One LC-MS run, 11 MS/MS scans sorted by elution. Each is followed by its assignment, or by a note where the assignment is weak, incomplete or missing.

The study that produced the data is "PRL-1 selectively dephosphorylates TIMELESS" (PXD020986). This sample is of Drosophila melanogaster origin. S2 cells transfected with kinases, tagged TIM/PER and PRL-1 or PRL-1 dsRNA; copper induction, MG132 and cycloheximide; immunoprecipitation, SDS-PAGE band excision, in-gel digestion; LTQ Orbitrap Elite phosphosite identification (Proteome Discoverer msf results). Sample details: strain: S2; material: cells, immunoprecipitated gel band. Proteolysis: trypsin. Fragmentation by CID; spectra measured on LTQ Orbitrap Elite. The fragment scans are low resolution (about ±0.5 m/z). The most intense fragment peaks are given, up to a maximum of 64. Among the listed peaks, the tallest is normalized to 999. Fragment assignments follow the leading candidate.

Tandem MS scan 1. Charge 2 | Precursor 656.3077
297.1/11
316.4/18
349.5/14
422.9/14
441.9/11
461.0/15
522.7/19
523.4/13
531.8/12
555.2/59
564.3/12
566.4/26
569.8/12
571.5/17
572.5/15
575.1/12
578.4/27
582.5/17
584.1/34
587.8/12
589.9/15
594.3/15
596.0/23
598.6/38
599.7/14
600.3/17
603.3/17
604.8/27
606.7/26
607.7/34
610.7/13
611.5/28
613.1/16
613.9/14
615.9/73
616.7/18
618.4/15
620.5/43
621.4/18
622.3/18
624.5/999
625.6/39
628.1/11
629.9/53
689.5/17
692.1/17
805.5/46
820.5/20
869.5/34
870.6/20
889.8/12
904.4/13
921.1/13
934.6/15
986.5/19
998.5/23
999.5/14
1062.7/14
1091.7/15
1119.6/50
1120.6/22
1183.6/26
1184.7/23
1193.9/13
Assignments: y7 at 869.5, y8 +E at 998.5, y10 +GQ at 1183.6, b10-H2O at 1119.6, y7 13C at 870.6, y8 13C at 999.5, y10 13C at 1184.7
Best hit: KGQEYQNAM(+15.99)AR, 0.90
Modified residues: oxidation on M9; Monoisotopic mass: 1310.6037 Da; From protein: Protein timeless (tim, P49021); Protein's organism: Drosophila melanogaster

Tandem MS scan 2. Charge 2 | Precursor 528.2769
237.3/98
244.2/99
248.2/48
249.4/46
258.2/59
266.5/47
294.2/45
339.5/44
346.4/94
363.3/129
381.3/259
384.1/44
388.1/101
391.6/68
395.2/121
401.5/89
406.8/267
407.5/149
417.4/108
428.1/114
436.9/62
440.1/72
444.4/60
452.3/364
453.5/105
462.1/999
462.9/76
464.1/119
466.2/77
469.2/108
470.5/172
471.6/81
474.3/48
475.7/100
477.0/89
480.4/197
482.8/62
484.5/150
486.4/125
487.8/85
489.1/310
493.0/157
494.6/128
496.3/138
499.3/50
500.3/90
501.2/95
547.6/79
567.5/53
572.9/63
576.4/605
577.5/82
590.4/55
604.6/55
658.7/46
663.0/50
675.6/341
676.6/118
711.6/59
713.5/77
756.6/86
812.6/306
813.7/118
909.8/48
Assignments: y5 at 576.4, y6 +V at 675.6, y7 +H at 812.6, y7++ at 406.8, b2 +DQ at 244.2, b3 +H at 381.3, b4 +V at 480.4, b5 +S at 567.5, y2-NH3 at 258.2, y8-H2O++ at 462.1, b3-H2O at 363.3, y5 13C at 577.5, y6 13C at 676.6, y7 13C at 813.7
Best hit: DQHVSTLQK, 0.99
Modified residues: none; Monoisotopic mass: 1054.5407 Da; From protein: Protein timeless (tim, P49021); Protein's organism: Drosophila melanogaster

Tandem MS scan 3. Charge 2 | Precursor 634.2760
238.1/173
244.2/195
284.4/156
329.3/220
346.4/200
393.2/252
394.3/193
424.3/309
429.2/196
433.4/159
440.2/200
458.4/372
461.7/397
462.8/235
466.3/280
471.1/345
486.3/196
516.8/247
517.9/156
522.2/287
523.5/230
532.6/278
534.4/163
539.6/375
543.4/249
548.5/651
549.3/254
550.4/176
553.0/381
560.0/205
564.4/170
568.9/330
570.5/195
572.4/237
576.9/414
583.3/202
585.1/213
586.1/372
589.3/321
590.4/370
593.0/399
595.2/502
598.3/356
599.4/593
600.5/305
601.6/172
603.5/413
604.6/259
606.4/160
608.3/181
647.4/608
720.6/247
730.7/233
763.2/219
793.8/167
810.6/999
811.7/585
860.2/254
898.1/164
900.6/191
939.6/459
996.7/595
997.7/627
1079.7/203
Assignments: y5 at 590.4, y6 +G at 647.4, y7 +Y at 810.6, y8 +E at 939.6, y9 +G at 996.7, y10++ +V at 548.5, b4 at 329.3, b5 +E at 458.4, y5-H2O at 572.4, a3 at 244.2, y7 13C at 811.7
Best hit: GDVGEYGEQGEK, 0.99
Modified residues: none; Monoisotopic mass: 1266.5364 Da

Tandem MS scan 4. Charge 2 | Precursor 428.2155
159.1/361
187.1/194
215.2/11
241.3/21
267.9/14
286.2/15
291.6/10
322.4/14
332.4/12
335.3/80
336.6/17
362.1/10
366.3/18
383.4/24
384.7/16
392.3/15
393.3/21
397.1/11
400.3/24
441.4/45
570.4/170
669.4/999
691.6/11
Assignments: y3 +YMK at 441.4, y4 +E at 570.4, y5 +V at 669.4, y5++ at 335.3, b2 +SV at 187.1, a2 at 159.1
Best hit: SVVEYMK, 0.98
Modified residues: none; Monoisotopic mass: 854.4208 Da; From protein: Protein timeless (tim, P49021); Protein's organism: Drosophila melanogaster

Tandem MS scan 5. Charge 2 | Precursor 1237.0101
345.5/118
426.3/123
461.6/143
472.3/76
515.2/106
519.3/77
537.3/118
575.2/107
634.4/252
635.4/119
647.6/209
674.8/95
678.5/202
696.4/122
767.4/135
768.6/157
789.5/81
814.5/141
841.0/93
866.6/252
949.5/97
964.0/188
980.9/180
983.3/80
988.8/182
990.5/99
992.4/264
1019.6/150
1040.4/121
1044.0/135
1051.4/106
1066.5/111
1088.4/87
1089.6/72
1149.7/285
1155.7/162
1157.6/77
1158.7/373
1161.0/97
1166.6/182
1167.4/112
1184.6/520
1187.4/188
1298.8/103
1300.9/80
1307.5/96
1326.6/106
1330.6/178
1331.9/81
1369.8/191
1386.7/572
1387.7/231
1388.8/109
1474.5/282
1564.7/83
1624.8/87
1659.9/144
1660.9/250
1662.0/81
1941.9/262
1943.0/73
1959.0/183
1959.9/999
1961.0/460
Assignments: y5 at 537.3, y7 +DD at 767.4, y8 +V at 866.6, y11 +STT at 1155.7, y14 +GSS at 1386.7, y16 +C(+57.02)I at 1659.9, y19 +PSD at 1959.0, b6 at 515.2, b9 +PSD at 814.5, y5-H2O at 519.3, y6-H2O at 634.4, y9-H2O at 949.5, y14-NH3 at 1369.8, y19-NH3 at 1941.9, b14-H2O at 1300.9, y6-H2O 13C at 635.4, y19-NH3 13C at 1943.0
Best hit: TGPSGDPSDC(+57.02)IGSSSTTVDDEGFGK, 0.90
Modified residues: carbamidomethylation on C10; Monoisotopic mass: 2472.0235 Da; From protein: Protein timeless (tim, P49021); Protein's organism: Drosophila melanogaster

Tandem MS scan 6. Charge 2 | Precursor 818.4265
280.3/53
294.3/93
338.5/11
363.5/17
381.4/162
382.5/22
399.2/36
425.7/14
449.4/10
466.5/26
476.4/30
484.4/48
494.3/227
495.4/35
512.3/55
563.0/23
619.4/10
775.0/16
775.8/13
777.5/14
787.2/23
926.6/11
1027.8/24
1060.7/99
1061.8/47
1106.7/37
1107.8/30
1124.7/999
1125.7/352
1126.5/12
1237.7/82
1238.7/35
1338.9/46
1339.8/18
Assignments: y9 at 1027.8, y10 +P at 1124.7, y10++ at 563.0, y11 +I at 1237.7, y12 +T at 1338.9, b4 at 399.2, b5 +I at 512.3, y10-H2O at 1106.7, b3-H2O at 280.3, b4-H2O at 381.4, b5-H2O at 494.3, a5 at 484.4, b4-H2O 13C at 382.5, b5-H2O 13C at 495.4, y10-H2O 13C at 1107.8, y10 13C at 1125.7, y11 13C at 1238.7, y12 13C at 1339.8
Best hit: SPLTIPTTSLTEM(+15.99)TK, 0.90
Modified residues: oxidation on M13; Monoisotopic mass: 1634.8437 Da; From protein: Protein timeless (tim, P49021); Protein's organism: Drosophila melanogaster

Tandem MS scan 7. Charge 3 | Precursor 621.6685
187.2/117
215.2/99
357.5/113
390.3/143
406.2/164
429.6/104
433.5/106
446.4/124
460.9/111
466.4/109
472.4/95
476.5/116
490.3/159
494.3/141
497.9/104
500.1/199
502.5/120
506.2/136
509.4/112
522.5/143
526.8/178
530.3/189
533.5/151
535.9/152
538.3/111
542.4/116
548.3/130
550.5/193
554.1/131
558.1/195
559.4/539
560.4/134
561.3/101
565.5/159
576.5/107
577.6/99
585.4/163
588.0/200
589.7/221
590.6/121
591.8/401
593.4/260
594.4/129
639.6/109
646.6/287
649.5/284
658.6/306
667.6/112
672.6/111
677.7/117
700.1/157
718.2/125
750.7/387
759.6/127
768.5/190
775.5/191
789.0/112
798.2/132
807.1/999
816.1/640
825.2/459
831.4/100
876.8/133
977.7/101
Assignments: y4 at 502.5, y5 +G at 559.4, y6 +S at 646.6, y7 +E at 775.5, y9 +TT at 977.7, y13++ at 667.6, y14++ +T at 718.2, y15++ +T at 768.5, y16++ +L at 825.2, b2 +TL at 215.2, b5 +LTT at 530.3, b10++ at 494.3, y5-NH3 at 542.4, y13-H2O++ at 658.6, y16-H2O++ at 816.1, a2 at 187.2, y5 13C at 560.4
Best hit: TLLTTPTSATTESGIEIK, 0.99
Modified residues: none; Monoisotopic mass: 1861.9884 Da; From protein: Protein timeless (tim, P49021); Protein's organism: Drosophila melanogaster

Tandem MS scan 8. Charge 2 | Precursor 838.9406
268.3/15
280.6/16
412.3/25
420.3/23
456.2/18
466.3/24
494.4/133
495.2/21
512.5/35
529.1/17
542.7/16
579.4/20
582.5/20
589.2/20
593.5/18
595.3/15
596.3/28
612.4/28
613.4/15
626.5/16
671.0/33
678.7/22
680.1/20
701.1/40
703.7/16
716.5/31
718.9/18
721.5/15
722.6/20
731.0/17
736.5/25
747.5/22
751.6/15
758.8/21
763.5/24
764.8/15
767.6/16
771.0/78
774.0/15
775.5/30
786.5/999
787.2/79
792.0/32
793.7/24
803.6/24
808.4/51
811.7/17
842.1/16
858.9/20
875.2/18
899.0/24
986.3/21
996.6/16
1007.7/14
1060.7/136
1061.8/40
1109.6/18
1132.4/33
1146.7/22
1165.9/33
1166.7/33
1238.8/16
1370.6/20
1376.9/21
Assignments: nothing assigned
Best hit: no peptide assigned

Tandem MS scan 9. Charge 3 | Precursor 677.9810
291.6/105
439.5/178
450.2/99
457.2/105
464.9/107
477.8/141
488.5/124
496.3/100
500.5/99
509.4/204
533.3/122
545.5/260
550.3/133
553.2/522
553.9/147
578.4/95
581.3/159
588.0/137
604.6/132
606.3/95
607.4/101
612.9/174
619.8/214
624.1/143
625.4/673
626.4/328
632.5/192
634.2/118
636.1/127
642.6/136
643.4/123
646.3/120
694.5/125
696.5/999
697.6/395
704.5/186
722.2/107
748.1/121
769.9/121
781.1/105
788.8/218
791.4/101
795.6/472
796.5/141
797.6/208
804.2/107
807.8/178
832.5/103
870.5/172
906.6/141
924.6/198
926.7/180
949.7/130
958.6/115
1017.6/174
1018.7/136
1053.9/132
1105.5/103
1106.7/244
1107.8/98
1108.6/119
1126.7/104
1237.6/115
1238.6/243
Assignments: y3 +YEK at 439.5, y5 +SV at 625.4, y6 +A at 696.5, y7 +V at 795.6, y8 +M at 926.7, b10 at 1106.7, b10++ at 553.9, b11 +M at 1237.6, b13++ +VA at 704.5, b14++ +S at 748.1, b15++ +V at 797.6, b9-H2O at 1017.6, b9-H2O++ at 509.4, y5 13C at 626.4, y6 13C at 697.6, y7 13C at 796.5, b9-H2O 13C at 1018.7, b10 13C at 1107.8
Best hit: ANNLDQEYSAMVASVYEK, 0.90
Modified residues: none; Monoisotopic mass: 2030.9255 Da; From protein: Protein timeless (tim, P49021); Protein's organism: Drosophila melanogaster

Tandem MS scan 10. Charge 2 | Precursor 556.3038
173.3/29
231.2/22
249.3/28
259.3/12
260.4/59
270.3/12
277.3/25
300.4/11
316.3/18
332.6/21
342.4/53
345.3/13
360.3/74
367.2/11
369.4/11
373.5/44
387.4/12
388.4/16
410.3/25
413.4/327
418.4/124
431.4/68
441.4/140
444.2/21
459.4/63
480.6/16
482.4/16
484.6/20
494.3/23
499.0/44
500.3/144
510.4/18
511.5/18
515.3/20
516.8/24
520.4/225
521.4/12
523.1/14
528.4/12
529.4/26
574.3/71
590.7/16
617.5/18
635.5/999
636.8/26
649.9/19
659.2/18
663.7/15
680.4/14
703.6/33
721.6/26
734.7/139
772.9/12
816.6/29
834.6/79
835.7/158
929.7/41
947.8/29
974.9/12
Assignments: y2 +LK at 260.4, y3 +L at 373.5, y4 +F at 520.4, y5 +D at 635.5, y6 +V at 734.7, y7 +T at 835.7, y7++ at 418.4, b2 +EF at 277.3, b3-H2O at 360.3, b4-H2O at 459.4, b6-H2O at 721.6, b7-H2O at 834.6, b8-H2O at 947.8, a2 at 249.3, y4 13C at 521.4
Best hit: EFTVDFLLK, 0.99
Modified residues: none; Monoisotopic mass: 1110.5961 Da; From protein: Protein timeless (tim, P49021); Protein's organism: Drosophila melanogaster

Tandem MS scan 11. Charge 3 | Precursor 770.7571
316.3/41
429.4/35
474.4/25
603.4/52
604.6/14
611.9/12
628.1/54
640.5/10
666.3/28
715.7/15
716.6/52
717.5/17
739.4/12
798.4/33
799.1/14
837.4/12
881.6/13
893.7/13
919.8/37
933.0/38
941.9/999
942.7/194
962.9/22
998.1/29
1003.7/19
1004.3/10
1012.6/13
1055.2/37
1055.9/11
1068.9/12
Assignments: y4 at 474.4, y5 +E at 603.4, y6 +L at 716.6, y17++ at 941.9, y17+++ at 628.1, y18++ +I at 998.1, b3 +SDL at 316.3, b4 +I at 429.4, b8 at 881.6, b18++ at 962.9, y5 13C at 604.6, y6 13C at 717.5
Best hit: SDLIPLLENAKDDAVLESVIR, 0.90
Modified residues: none; Monoisotopic mass: 2309.2478 Da; From protein: Protein timeless (tim, P49021); Protein's organism: Drosophila melanogaster